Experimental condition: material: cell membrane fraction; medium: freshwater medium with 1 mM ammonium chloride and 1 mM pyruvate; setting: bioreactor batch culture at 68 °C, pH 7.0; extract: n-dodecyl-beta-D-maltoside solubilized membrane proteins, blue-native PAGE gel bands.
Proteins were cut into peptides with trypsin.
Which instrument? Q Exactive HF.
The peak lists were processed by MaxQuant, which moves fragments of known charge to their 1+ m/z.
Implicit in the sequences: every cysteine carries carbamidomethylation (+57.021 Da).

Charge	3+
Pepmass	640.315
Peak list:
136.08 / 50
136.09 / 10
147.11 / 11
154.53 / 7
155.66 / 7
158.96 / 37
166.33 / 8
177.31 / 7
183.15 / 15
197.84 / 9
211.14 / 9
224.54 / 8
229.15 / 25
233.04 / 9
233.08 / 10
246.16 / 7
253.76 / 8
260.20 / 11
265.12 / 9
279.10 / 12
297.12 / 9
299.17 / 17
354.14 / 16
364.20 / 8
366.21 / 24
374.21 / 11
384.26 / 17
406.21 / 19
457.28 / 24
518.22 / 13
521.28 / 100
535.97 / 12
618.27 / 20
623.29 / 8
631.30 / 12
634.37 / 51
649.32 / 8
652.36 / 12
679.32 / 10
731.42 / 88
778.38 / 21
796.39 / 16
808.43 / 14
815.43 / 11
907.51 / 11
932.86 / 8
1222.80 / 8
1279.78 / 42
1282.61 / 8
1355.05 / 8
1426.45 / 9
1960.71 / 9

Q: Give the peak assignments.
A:
- 246.16: y2 +AR
- 374.21: y3 +Q
- 521.28: y4 +F
- 634.37: y5 +L
- 731.42: y6 +P
- 366.21: y6²⁺
- 649.32: b5
- 796.39: b6 +F
- 518.22: b4-H2O
- 631.30: b5-H2O
- 778.38: b6-H2O
- 265.12: a2
- 183.15: int. PL-CO
- 211.14: int. PL
- 279.10: int. YD
- 136.08: imm Y

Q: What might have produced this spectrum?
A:
1. EYKDIFYDNPLFQAR, 0.99

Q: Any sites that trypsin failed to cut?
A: Uncut after K3; total 1.